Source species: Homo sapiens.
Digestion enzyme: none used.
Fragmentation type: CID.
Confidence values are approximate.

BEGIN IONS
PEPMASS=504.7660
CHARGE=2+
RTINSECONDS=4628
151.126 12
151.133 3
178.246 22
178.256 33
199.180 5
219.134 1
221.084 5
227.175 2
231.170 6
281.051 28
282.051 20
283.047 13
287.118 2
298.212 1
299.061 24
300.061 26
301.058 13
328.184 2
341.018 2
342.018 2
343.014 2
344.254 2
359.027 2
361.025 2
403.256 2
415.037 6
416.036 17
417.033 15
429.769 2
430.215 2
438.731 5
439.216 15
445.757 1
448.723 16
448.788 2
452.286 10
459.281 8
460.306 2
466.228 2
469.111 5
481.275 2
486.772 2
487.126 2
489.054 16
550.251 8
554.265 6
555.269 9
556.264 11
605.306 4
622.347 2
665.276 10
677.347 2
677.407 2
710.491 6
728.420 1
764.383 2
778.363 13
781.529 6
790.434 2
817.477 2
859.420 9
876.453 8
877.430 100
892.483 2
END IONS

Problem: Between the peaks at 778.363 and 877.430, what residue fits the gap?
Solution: The observed gap, 99.067, agrees with the residue mass of valine (V), 99.068.

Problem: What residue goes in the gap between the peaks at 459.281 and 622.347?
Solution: The separation is 163.066, consistent with tyrosine (Y) at residue mass 163.063.

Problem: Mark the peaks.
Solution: 231.17 is y2, 344.25 is y3, 459.28 is y4, 622.35 is y5, 550.25 is b5, 665.28 is b6, 778.36 is b7, 877.43 is b8, 859.42 is b8-H2O, 328.18 is internal DLV

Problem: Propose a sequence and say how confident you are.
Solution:
  ALSDYDLVL, 0.98

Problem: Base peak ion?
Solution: That's b8 at m/z 877.430, in other words the first 8 residues (ALSDYDLV), charge 1+.